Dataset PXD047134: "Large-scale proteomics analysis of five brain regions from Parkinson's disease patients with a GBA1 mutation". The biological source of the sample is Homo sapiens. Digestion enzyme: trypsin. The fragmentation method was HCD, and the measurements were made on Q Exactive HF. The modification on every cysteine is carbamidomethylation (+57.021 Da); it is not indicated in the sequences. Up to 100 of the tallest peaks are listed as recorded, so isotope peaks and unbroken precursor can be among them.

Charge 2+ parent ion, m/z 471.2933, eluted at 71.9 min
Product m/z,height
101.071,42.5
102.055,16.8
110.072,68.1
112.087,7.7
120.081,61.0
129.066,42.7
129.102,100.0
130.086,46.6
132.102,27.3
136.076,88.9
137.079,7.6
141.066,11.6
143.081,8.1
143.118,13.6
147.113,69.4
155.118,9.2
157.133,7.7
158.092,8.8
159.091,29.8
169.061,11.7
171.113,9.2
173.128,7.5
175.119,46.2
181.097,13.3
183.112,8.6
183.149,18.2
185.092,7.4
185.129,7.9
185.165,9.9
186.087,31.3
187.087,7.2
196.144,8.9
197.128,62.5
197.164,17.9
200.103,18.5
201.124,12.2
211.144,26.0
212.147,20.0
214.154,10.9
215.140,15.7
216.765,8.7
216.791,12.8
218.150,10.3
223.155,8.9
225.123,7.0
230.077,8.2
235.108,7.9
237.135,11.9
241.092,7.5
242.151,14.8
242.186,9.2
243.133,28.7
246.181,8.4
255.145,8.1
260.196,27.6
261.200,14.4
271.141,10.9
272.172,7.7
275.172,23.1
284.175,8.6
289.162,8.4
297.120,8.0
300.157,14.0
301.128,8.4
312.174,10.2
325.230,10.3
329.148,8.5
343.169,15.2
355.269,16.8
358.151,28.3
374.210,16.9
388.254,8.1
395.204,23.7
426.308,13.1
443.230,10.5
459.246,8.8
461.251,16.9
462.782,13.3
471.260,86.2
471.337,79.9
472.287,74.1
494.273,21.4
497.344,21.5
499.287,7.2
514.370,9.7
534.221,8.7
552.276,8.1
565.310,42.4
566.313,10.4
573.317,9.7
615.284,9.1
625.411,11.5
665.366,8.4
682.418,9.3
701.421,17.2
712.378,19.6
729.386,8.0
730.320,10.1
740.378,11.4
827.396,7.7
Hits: {"KILAAQGQL": "strong"}
PTMs: none | Elemental formula: C42H76N12O12 | Calculated mass: 940.5706 Da | Intensity explained: 10% | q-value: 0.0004 | Species: Homo sapiens | Cleavage: one end was not made by the enzyme | Order not fixed by the main ion series: K1-I2, Q6-G7
Peak annotations:
101.071	imm. Q
132.102	y1
242.151	y2-18
242.186	b2
243.133	y2-17
300.157	y3-17
355.269	b3
426.308	b4
462.782	prec-17^2
497.344	b5
682.418	b7